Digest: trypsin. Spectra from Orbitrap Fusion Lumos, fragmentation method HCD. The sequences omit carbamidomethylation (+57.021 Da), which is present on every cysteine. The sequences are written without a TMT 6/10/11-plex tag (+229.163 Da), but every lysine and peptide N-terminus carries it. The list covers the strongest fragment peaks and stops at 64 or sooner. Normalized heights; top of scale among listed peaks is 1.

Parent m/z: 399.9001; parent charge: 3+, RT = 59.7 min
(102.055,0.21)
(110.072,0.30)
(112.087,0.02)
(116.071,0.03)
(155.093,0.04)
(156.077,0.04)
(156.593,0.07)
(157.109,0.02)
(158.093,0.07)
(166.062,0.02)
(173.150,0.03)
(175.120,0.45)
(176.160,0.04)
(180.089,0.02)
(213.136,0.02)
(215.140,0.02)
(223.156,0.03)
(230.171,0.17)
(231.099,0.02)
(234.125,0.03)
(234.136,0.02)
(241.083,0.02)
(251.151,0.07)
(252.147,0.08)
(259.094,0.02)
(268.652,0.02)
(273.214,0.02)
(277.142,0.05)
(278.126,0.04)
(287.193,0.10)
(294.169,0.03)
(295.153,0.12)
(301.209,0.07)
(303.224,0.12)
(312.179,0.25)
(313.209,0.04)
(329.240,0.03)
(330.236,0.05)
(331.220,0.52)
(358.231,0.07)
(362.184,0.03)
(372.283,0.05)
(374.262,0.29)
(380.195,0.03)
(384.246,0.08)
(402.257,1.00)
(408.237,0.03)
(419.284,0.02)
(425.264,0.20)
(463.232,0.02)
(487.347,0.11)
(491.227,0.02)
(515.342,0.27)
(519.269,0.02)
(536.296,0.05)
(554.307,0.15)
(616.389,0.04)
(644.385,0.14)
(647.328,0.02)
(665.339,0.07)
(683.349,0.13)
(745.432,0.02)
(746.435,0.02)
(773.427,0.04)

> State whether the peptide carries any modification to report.
Nope.

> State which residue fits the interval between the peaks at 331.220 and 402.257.
With a residue mass of 71.037, alanine (A) matches the gap of 71.037.

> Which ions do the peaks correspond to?
b2 402.257
b1 331.220
y1 175.120
Imm-H 110.072
a2 374.262
b3 515.342
y2 312.179
Imm-E 102.055
y3 425.264
cleaved tag 230.171
y4 554.307
b4 644.385
y5 683.349
a1 303.224
y2-17 295.153
a3 487.347
b2-18 384.246
y2(2+) 156.593
y1-17 158.093
internal LH 251.151
y5-18 665.339
y4-18 536.296
a4 616.389
b5 773.427
y2-18 294.169
y3-17 408.237
internal ELH 380.195
internal LH-28 223.156
internal ELH-18 362.184
internal EE-18 241.083
internal EE-28 231.099
Imm-R-17 112.087
internal EE 259.094
y3(2+) 213.136
y1-18 157.109
y4-18(2+) 268.652
a5 745.432

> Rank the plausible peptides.
1) TAIEELHR | very strong, 99%

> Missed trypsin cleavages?
Count: 0.

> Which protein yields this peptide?
ATPase (Dhaf_3692, B8FR21), residues 4 to 11.

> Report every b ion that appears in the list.
b1, b2, b3, b4 and b5.

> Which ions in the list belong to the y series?
y1, y2, y3, y4 and y5.